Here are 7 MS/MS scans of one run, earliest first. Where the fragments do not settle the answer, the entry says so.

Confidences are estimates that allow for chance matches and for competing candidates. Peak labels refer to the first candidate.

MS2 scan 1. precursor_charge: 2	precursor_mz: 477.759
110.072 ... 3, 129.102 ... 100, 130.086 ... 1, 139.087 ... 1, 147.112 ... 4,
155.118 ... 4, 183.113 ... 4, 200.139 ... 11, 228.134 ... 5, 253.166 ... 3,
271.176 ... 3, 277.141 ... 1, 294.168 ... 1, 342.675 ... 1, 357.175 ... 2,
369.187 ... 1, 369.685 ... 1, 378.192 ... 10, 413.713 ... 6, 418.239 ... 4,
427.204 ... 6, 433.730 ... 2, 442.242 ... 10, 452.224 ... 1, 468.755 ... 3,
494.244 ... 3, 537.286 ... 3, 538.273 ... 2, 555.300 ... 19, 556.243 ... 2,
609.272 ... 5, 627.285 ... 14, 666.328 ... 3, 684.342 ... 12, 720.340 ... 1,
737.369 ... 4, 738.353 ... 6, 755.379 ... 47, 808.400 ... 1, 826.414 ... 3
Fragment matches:
m/z 147.112: y1
m/z 418.239: y3
m/z 555.300: y4
m/z 684.342: y5
m/z 342.675: y5 2+
m/z 755.379: y6
m/z 378.192: y6 2+
m/z 442.242: y7 2+
m/z 200.139: b2
m/z 271.176: b3
m/z 808.400: b7
m/z 129.102: y1-H2O
m/z 130.086: y1-NH3
m/z 537.286: y4-H2O
m/z 538.273: y4-NH3
m/z 666.328: y5-H2O
m/z 737.369: y6-H2O
m/z 738.353: y6-NH3
m/z 369.187: y6-H2O 2+
m/z 433.730: y7-NH3 2+
m/z 183.113: b2-NH3
m/z 253.166: b3-H2O
m/z 468.755: precursor-H2O 2+
m/z 294.168: int(HR)
m/z 494.244: int(AEHR)
m/z 110.072: Imm-H
Proposed peptide: AKAEHRDK, probability 99%
Stretches of unproven order: R6-D7

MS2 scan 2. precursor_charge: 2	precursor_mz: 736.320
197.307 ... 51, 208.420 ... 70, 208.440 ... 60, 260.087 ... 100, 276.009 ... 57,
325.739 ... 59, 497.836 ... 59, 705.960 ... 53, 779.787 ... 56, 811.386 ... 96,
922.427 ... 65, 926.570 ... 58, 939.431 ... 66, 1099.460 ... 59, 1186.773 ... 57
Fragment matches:
m/z 811.386: y6
m/z 939.431: y7
m/z 1099.460: y8
m/z 260.087: b3
m/z 922.427: y7-NH3
Proposed peptide: DGSLC(+57.02)QQQNEHR, probability 90%
Stretches of unproven order: D1-S3, Q7-R12

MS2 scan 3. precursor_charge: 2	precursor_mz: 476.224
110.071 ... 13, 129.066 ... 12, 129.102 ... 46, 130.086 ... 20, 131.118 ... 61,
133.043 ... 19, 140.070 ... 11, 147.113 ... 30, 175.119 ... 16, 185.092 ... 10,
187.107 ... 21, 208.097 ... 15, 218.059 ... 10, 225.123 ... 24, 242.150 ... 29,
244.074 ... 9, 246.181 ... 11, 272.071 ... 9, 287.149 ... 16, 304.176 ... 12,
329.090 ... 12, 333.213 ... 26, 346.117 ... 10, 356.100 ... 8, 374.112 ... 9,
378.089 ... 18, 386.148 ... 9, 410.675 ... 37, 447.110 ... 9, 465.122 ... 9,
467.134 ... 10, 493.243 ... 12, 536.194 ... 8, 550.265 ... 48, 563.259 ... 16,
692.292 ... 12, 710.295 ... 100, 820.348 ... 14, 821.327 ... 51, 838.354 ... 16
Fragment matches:
m/z 147.113: y1
m/z 246.181: y2
m/z 333.213: y3
m/z 493.243: y4
m/z 550.265: y5
m/z 710.295: y6
m/z 838.354: y7
m/z 242.150: b2
m/z 129.102: y1-H2O
m/z 130.086: y1-NH3
m/z 692.292: y6-H2O
m/z 820.348: y7-H2O
m/z 821.327: y7-NH3
m/z 410.675: y7-H2O 2+
m/z 225.123: b2-NH3
m/z 187.107: int(SV)
m/z 218.059: int(C(+57.02)G)
m/z 346.117: int(QC(+57.02)G)
m/z 378.089: int(C(+57.02)GC(+57.02))
m/z 465.122: int(C(+57.02)GC(+57.02)S)
m/z 133.043: Imm-C(cam)
Proposed peptide: IQC(+57.02)GC(+57.02)SVK, probability 99%
Stretches of unproven order: none

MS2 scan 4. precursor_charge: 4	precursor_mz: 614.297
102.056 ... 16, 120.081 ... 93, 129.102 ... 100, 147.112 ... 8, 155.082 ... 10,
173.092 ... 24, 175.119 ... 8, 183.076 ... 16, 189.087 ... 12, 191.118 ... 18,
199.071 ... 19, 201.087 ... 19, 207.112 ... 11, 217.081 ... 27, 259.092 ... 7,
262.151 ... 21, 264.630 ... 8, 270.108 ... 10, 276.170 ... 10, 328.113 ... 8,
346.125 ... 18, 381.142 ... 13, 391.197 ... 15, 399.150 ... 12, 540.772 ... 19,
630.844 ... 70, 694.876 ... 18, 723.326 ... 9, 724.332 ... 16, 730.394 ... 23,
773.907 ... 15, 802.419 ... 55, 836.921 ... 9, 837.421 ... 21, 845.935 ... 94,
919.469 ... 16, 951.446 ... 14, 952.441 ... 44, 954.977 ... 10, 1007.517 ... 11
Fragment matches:
m/z 175.119: y1
m/z 262.151: y2
m/z 391.197: y3
m/z 264.630: y4 2+
m/z 630.844: y11 2+
m/z 694.876: y12 2+
m/z 730.394: y13 2+
m/z 773.907: y14 2+
m/z 802.419: y15 2+
m/z 845.935: y16 2+
m/z 919.469: y17 2+
m/z 201.087: b2
m/z 724.332: b14 2+
m/z 836.921: y16-H2O 2+
m/z 837.421: y16-NH3 2+
m/z 183.076: b2-H2O
m/z 270.108: b3-H2O
m/z 399.150: b4-H2O
m/z 102.056: a1
m/z 173.092: a2
m/z 189.087: int(SE-CO)
m/z 199.071: int(SE-H2O)
m/z 217.081: int(SE)
m/z 259.092: int(EE)
m/z 328.113: int(SEE-H2O)
m/z 346.125: int(SEE)
m/z 120.081: Imm-F
Proposed peptide: EASEEAFSGSAQPRPPSVVHESR, probability 99%
Stretches of unproven order: E1-A2, S3-A6, P13-R14, P15-V19

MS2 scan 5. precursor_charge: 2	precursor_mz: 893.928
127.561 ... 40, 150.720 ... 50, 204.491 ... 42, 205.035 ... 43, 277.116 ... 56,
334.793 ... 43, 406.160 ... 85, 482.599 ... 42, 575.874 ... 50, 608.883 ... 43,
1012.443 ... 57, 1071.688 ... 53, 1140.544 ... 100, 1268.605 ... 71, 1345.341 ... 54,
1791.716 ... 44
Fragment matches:
m/z 1012.443: y8
m/z 1140.544: y9
m/z 1268.605: y10
m/z 277.116: b2
m/z 406.160: b3
Proposed peptide: FEELQKETFTTEER, probability 90%
Stretches of unproven order: F1-E2, E7-R14

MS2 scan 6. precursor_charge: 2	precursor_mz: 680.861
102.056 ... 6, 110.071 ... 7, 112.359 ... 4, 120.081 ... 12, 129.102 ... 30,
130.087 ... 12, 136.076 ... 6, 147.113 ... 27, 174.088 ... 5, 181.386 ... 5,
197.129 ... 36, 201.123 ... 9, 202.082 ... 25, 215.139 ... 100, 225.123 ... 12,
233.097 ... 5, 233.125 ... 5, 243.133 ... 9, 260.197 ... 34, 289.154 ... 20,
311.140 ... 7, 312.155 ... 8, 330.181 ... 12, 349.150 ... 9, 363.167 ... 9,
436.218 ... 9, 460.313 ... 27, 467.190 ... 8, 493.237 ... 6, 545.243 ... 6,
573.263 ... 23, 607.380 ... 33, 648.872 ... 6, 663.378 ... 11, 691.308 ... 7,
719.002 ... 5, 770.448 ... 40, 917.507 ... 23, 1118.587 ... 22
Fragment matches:
m/z 147.113: y1
m/z 260.197: y2
m/z 460.313: y4
m/z 607.380: y5
m/z 770.448: y6
m/z 917.507: y7
m/z 1118.587: y9
m/z 243.133: b2
m/z 129.102: y1-H2O
m/z 130.087: y1-NH3
m/z 225.123: b2-H2O
m/z 312.155: b3-H2O
m/z 573.263: b5-H2O
m/z 102.056: a1
m/z 215.139: a2
m/z 174.088: int(SN-CO)
m/z 201.123: int(LS)
m/z 202.082: int(SN)
m/z 311.140: int(FY)
m/z 349.150: int(SNF)
m/z 545.243: int(FYFS)
m/z 120.081: Imm-F
m/z 136.076: Imm-Y
Proposed peptide: ELSNFYFSIIK, probability 99%
Stretches of unproven order: E1-L2, S3-N4, S8-I9

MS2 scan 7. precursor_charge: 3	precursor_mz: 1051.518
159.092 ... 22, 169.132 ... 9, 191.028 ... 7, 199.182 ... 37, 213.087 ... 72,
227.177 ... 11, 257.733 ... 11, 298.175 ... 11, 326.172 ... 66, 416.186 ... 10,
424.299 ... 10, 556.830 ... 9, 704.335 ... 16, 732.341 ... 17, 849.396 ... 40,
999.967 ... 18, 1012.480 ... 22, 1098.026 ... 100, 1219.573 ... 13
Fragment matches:
m/z 849.396: y8
m/z 1012.480: y9
m/z 999.967: y17 2+
m/z 1098.026: y19 2+
m/z 1219.573: y21 2+
m/z 227.177: b2
m/z 704.335: y6-NH3
m/z 199.182: a2
m/z 213.087: int(PD)
m/z 326.172: int(LPD)
m/z 732.341: int(PDIYGW)
m/z 159.092: Imm-W
Proposed peptide: LLPDIYGWPVATENWEQKYGASWTAEK, probability 60% / other, probability 40%

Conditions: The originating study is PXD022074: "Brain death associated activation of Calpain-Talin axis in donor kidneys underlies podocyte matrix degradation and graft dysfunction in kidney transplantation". Sample species: Homo sapiens. Experimental condition: run type: fraction series; material: kidney cortex biopsy, pooled; fraction: gel slice 07. Enzyme: trypsin. Acquired on Q Exactive HF.